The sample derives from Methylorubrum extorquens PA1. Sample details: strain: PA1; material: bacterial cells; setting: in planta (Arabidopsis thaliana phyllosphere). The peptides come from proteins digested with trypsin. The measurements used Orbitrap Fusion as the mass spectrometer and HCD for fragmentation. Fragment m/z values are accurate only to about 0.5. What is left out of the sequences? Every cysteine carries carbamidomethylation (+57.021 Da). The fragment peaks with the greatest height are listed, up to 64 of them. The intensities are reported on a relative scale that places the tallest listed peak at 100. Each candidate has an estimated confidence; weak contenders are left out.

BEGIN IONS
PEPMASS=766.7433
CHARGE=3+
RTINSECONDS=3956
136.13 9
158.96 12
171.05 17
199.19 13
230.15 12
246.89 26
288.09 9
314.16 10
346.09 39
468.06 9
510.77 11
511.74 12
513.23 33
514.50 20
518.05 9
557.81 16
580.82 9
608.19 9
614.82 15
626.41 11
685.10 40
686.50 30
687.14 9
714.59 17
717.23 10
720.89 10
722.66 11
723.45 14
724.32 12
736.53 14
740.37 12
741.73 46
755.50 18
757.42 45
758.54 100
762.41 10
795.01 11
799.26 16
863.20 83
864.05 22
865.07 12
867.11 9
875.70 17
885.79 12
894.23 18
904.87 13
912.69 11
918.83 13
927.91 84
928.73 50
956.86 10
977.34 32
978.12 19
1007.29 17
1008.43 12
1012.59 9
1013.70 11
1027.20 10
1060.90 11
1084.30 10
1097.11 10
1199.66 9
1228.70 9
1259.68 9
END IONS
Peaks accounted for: y17++ 927.91 | y16++ 863.20 | y14++ 741.73 | b19+++ or y19+++ 685.10 | b3 346.09 | y5 513.23 | y18++ 977.34 | b12++ 686.50 | b2 246.89 | y7 755.50 | b7-H2O or y15++ 799.26 | y6 626.41 | b19++ 1027.20 | y20++ 1084.30
Leading candidate: MDVVEKDGRVEITAELPGLAR (very high, 99%)
Modifications: none | Chemical formula: C98H168N28O33S | Calculated mass: 2297.2049 Da | Share of listed intensity explained: 38% | Cleavages seen: 11 of 20 | Observed mass: 2297.208 Da | Stretches of unproven order: K6-D7, G8-I12, T13-A14, P17-L19, A20-R21